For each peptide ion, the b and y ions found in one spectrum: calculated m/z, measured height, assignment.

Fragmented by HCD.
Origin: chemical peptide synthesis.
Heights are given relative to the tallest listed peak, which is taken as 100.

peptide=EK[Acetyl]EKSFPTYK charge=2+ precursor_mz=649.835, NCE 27
Mz 999.515 I 100 id y8
Mz 508.277 I 94 id y4
Mz 310.176 I 72 id y2
Mz 742.377 I 70 id y6
Mz 147.113 I 62 id y1
Mz 870.472 I 57 id y7
Mz 585.314 I 55 id y9++
Mz 300.155 I 46 id b2
Mz 791.393 I 39 id b6
Mz 655.345 I 33 id y5
Mz 989.494 I 27 id b8
Mz 1152.557 I 25 id b9
Mz 429.198 I 23 id b3
Mz 644.325 I 11 id b5
Mz 411.224 I 9 id y3
Mz 495.251 I 3 id b8++
Mz 500.261 I 3 id y8++
Mz 557.293 I 3 id b4
Mz 576.782 I 3 id b9++
Mz 888.446 I 2 id b7

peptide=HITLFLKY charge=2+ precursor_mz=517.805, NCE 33
Mz 612.350 I 100 id b5
Mz 251.150 I 75 id b2
Mz 310.176 I 59 id y2
Mz 725.434 I 49 id b6
Mz 465.282 I 37 id b4
Mz 182.081 I 29 id y1
Mz 784.460 I 23 id y6
Mz 352.198 I 18 id b3
Mz 423.260 I 10 id y3
Mz 897.544 I 9 id y7
Mz 570.329 I 5 id y4
Mz 683.413 I 3 id y5
Mz 853.529 I 3 id b7
Mz 306.679 I 1 id b5++
Mz 427.268 I 1 id b7++

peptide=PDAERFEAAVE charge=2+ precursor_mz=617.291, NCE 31
Mz 987.453 I 100 id b9
Mz 494.230 I 72 id b9++
Mz 458.712 I 67 id b8++
Mz 148.060 I 42 id y1
Mz 247.129 I 36 id y2
Mz 916.416 I 24 id b8
Mz 423.193 I 21 id b7++
Mz 1086.521 I 18 id b10
Mz 213.087 I 12 id b2
Mz 845.379 I 12 id b7
Mz 1136.522 I 9 id y10
Mz 1021.495 I 8 id y9
Mz 543.764 I 5 id b10++
Mz 284.124 I 4 id b3
Mz 569.268 I 3 id b5
Mz 716.336 I 2 id b6
Mz 821.415 I 2 id y7
Mz 950.458 I 2 id y8
Mz 358.672 I 1 id b6++
Mz 413.167 I 1 id b4

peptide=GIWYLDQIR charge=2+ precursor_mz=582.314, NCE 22
Mz 497.261 I 100 id y7++
Mz 644.373 I 49 id y5
Mz 807.436 I 49 id y6
Mz 531.289 I 31 id y4
Mz 357.192 I 28 id b3
Mz 993.515 I 26 id y7
Mz 171.113 I 11 id b2
Mz 520.255 I 11 id b4
Mz 175.119 I 8 id y1
Mz 633.340 I 7 id b5
Mz 288.203 I 6 id y2
Mz 416.262 I 6 id y3
Mz 876.425 I 2 id b7
Mz 989.509 I 2 id b8

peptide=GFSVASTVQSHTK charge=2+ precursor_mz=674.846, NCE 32
Mz 958.495 I 100 id y9
Mz 887.458 I 71 id y8
Mz 292.129 I 44 id b3
Mz 205.097 I 31 id b2
Mz 800.426 I 22 id y7
Mz 472.251 I 19 id y4
Mz 600.310 I 18 id y5
Mz 699.378 I 16 id y6
Mz 1144.596 I 16 id y11
Mz 1057.564 I 15 id y10
Mz 385.219 I 13 id y3
Mz 248.160 I 10 id y2
Mz 479.751 I 10 id y9++
Mz 444.233 I 9 id y8++
Mz 572.801 I 9 id y11++
Mz 529.285 I 6 id y10++
Mz 391.198 I 5 id b4
Mz 147.113 I 3 id y1
Mz 462.235 I 3 id b5
Mz 1101.532 I 2 id b11
Mz 400.717 I 1 id y7++
Mz 549.267 I 1 id b6

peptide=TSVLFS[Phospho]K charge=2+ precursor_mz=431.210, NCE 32
Mz 189.087 I 100 id b2
Mz 147.113 I 48 id y1
Mz 574.264 I 17 id y4
Mz 673.332 I 15 id y5
Mz 288.155 I 10 id b3
Mz 314.111 I 9 id y2
Mz 760.364 I 9 id y6
Mz 461.180 I 3 id y3

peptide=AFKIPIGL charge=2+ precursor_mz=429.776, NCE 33
Mz 399.260 I 100 id y4
Mz 132.102 I 78 id y1
Mz 189.123 I 77 id y2
Mz 460.292 I 76 id b4
Mz 557.345 I 46 id b5
Mz 640.439 I 34 id y6
Mz 347.208 I 17 id b3
Mz 512.344 I 13 id y5
Mz 219.113 I 10 id b2
Mz 302.207 I 8 id y3
Mz 670.429 I 8 id b6
Mz 787.508 I 6 id y7
Mz 727.450 I 5 id b7
Mz 279.176 I 3 id b5++

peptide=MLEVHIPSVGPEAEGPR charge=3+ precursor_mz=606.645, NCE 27
Mz 378.188 I 100 id y7++
Mz 723.386 I 74 id b6
Mz 812.390 I 56 id y8
Mz 755.368 I 53 id y7
Mz 406.698 I 50 id y8++
Mz 529.273 I 44 id y5
Mz 1095.543 I 32 id y11
Mz 329.193 I 30 id y3
Mz 548.275 I 29 id y11++
Mz 658.315 I 28 id y6
Mz 458.236 I 24 id y4
Mz 610.302 I 24 id b5
Mz 245.132 I 17 id b2
Mz 787.402 I 17 id y15++
Mz 907.471 I 17 id b8
Mz 1063.560 I 17 id b10
Mz 843.944 I 14 id y16++
Mz 1006.539 I 12 id b9
Mz 454.239 I 8 id b8++
Mz 374.174 I 6 id b3
Mz 532.284 I 6 id b10++
Mz 911.458 I 6 id y9
Mz 456.233 I 5 id y9++
Mz 473.243 I 4 id b4
Mz 645.332 I 4 id b12++
Mz 673.347 I 4 id y13++
Mz 722.881 I 4 id y14++
Mz 998.490 I 4 id y10
Mz 272.172 I 3 id y2
Mz 362.197 I 3 id b6++
Mz 604.817 I 3 id y12++
Mz 820.439 I 3 id b7
Mz 175.119 I 2 id y1
Mz 410.723 I 2 id b7++
Mz 503.773 I 2 id b9++
Mz 1208.627 I 2 id y12
Mz 305.655 I 1 id b5++
Mz 580.810 I 1 id b11++
Mz 680.850 I 1 id b13++

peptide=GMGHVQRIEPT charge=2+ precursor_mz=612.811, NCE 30
Mz 217.118 I 100 id y2
Mz 504.756 I 80 id b9++
Mz 1008.504 I 65 id b9
Mz 490.270 I 51 id y8++
Mz 743.405 I 36 id y6
Mz 842.473 I 34 id y7
Mz 553.282 I 33 id b10++
Mz 518.780 I 28 id y9++
Mz 120.066 I 20 id y1
Mz 383.150 I 19 id b4
Mz 482.218 I 17 id b5
Mz 615.346 I 12 id y5
Mz 879.462 I 11 id b8
Mz 383.693 I 9 id b7++
Mz 440.235 I 9 id b8++
Mz 1036.553 I 9 id y9
Mz 979.532 I 8 id y8
Mz 766.378 I 7 id b7
Mz 584.301 I 6 id y10++
Mz 610.277 I 5 id b6
Mz 1105.557 I 4 id b10
Mz 189.069 I 3 id b2
Mz 346.161 I 3 id y3

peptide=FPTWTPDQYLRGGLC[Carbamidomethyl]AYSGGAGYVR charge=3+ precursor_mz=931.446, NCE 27
Mz 1080.518 I 100 id y20++
Mz 932.446 I 78 id b16++
Mz 1131.042 I 52 id y21++
Mz 1274.605 I 28 id y23++
Mz 1224.082 I 27 id y22++
Mz 974.478 I 17 id y18++
Mz 346.176 I 12 id b3
Mz 245.128 I 9 id b2
Mz 633.303 I 8 id b5
Mz 766.384 I 6 id y8
Mz 679.352 I 5 id y7
Mz 910.449 I 5 id y17++
Mz 175.119 I 3 id y1
Mz 532.255 I 3 id b4
Mz 772.375 I 3 id y15++
Mz 828.917 I 3 id y16++
Mz 929.448 I 3 id y9
Mz 1387.642 I 3 id y14
Mz 845.383 I 2 id b7
Mz 1000.485 I 2 id y10
Mz 1031.992 I 2 id y19++
Mz 1160.515 I 2 id y11
Mz 1323.132 I 2 id y24++
Mz 622.331 I 1 id y6

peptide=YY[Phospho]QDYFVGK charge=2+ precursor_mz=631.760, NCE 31
Mz 204.134 I 100 id y2
Mz 407.100 I 65 id b2
Mz 303.203 I 42 id y3
Mz 856.420 I 41 id y7
Mz 1099.450 I 39 id y8
Mz 650.186 I 33 id b4
Mz 450.271 I 28 id y4
Mz 613.334 I 27 id y5
Mz 728.361 I 26 id y6
Mz 147.113 I 18 id y1
Mz 535.159 I 16 id b3
Mz 813.249 I 14 id b5
Mz 960.318 I 8 id b6
Mz 1059.386 I 2 id b7

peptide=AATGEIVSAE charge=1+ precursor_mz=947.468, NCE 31
Mz 430.193 I 100 id b5
Mz 543.277 I 65 id b6
Mz 642.346 I 18 id b7
Mz 244.129 I 15 id b3
Mz 306.130 I 14 id y3
Mz 301.151 I 13 id b4
Mz 800.415 I 11 id b9
Mz 148.060 I 10 id y1
Mz 219.098 I 9 id y2
Mz 518.282 I 7 id y5
Mz 143.081 I 5 id b2

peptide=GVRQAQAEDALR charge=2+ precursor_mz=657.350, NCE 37
Mz 175.119 I 100 id y1
Mz 955.459 I 99 id b9
Mz 359.240 I 79 id y3
Mz 873.442 I 33 id y8
Mz 1026.496 I 30 id b10
Mz 640.353 I 28 id b6
Mz 674.347 I 24 id y6
Mz 1001.501 I 20 id y9
Mz 313.198 I 19 id b3
Mz 478.233 I 15 id b9++
Mz 474.267 I 14 id y4
Mz 802.405 I 14 id y7
Mz 840.432 I 13 id b8
Mz 157.097 I 12 id b2
Mz 288.203 I 12 id y2

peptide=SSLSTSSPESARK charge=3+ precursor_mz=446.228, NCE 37
Mz 687.378 I 100 id y6
Mz 344.193 I 54 id y6++
Mz 861.442 I 40 id y8
Mz 461.283 I 38 id y4
Mz 774.410 I 30 id y7
Mz 175.071 I 26 id b2
Mz 590.326 I 26 id y5
Mz 387.709 I 15 id y7++
Mz 962.490 I 9 id y9
Mz 1049.522 I 8 id y10
Mz 525.265 I 7 id y10++
Mz 431.225 I 6 id y8++
Mz 374.251 I 5 id y3
Mz 481.749 I 5 id y9++
Mz 147.113 I 3 id y1
Mz 288.155 I 3 id b3
Mz 231.145 I 2 id y4++
Mz 303.214 I 2 id y2
Mz 375.187 I 2 id b4